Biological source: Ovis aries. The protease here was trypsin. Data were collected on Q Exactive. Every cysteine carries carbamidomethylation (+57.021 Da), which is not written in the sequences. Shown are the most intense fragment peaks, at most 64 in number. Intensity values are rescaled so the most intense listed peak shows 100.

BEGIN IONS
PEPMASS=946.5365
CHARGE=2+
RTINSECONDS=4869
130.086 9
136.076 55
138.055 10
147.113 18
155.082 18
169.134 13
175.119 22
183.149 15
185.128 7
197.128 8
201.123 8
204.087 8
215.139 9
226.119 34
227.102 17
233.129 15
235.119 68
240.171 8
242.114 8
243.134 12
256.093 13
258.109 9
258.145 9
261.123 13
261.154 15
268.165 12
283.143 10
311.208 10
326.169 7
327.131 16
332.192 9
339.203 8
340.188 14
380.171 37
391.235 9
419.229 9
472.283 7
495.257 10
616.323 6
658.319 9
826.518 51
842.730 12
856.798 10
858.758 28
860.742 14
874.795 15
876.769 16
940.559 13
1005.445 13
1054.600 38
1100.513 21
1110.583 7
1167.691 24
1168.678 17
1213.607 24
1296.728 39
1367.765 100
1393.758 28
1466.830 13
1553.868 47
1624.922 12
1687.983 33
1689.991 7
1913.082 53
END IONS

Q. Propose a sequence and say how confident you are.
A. {"GPIASVAELNNPQSILLR": "99%"}

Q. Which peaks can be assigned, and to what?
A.
155.082	b2
175.119	y1
240.171	a3
258.145	internal-ASV
268.165	b3
311.208	a4
339.203	b4
826.518	y7
940.559	y8
1054.600	y9
1167.691	y10
1296.728	y11
1367.765	y12
1466.830	y13
1553.868	y14
Probable second peptide in the scan: HPYFYAPELLYYANK/2 at m/z 944.97, with y1 147.113, b2 235.119, y2 261.154, y3 332.192, y4 495.257, y5 658.319, b8 1005.445, y9 1110.583